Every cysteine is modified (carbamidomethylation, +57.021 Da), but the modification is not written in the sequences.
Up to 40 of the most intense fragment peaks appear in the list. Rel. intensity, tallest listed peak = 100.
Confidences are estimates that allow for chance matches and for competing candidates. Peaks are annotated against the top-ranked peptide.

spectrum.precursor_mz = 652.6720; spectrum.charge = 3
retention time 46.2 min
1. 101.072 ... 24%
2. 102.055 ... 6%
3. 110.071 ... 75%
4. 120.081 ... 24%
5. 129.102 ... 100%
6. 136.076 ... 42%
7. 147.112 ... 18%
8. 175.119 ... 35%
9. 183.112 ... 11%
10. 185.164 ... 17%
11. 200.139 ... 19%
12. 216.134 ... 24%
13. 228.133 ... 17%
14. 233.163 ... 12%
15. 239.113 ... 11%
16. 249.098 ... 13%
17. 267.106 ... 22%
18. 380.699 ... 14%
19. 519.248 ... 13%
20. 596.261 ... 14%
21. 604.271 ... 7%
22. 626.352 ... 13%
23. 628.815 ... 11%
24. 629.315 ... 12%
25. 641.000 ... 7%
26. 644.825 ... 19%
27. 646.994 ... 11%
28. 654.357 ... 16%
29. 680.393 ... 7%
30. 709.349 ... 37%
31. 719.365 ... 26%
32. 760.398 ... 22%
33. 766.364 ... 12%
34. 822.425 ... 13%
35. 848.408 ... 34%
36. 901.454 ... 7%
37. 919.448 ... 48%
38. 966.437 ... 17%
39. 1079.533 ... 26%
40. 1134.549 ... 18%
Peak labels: y1 at 175.12; y4 at 519.25; y6 at 719.37; y7 at 848.41; y8 at 919.45; b2 at 267.11; b5 at 596.26; b6 at 709.35; b7 at 822.43; y8-H2O at 901.45; b2-H2O at 249.10; a2 at 239.11; prec-NH3+++ at 646.99; KA internal at 200.14; SK internal at 216.13; immonium Q at 101.07; immonium E at 102.06; immonium H at 110.07
First choice: HEESILLSKAETVTQDR, confident
Modifications: none
Precursor mass error: -0.9 ppm
Intensity explained: 49%
Protein match: Protein SPATA31F3 (SPATA31F3, A6NFA0)
Protein's organism: Homo sapiens
Neutral mass: 1954.994 Da
Order not shown by the fragments: H1-E2, E3-I5, S8-K9, T12-V13, T14-D16

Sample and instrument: The sample under study is from Homo sapiens. Digestion enzyme: trypsin. The fragmentation method was HCD.